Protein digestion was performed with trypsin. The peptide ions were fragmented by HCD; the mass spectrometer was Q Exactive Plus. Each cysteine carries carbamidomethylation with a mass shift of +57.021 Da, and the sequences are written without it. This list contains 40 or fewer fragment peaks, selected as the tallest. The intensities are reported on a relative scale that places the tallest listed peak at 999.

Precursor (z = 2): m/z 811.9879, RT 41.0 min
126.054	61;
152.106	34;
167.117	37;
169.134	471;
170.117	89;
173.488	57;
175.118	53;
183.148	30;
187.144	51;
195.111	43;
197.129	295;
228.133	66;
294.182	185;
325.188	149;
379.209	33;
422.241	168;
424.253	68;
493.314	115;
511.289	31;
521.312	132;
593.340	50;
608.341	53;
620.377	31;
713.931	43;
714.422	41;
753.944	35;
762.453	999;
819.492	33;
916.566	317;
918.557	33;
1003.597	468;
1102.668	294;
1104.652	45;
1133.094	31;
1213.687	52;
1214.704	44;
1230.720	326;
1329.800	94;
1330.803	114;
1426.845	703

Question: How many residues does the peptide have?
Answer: Number of residues: 14.

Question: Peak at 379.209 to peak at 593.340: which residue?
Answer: Spacing 214.131 -> lysine (K) with hydroxyisobutyrylation, residue mass 214.132.

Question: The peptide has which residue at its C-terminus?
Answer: Residue: arginine (R).

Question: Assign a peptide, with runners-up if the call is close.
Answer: VPPVQVSPLIK(hib)FGR (fairly high)

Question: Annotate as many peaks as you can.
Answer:
mz,ion
175.118,y1
379.209,y3
593.340,y4
916.566,y7
1003.597,y8
1102.668,y9
1230.720,y10
1329.800,y11
1426.845,y12
713.931,y12++
762.453,y13++
197.129,b2
294.182,b3
521.312,b5
620.377,b6
1213.687,y10-NH3
753.944,y13-NH3++
169.134,a2
493.314,a5
167.117,PP-CO internal
195.111,PP internal
228.133,VQ internal
325.188,PVQ internal
422.241,PPVQ internal
511.289,PVQVS internal
608.341,PPVQVS internal
1330.803,y11 M+1

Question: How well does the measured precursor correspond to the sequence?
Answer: That is an error of +3.5 ppm, since the calculated m/z is 811.9851.

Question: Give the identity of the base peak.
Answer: m/z: 762.453 | Ion: y13++ | Description: the last 13 residues (PPVQVSPLIKFGR), charge 2+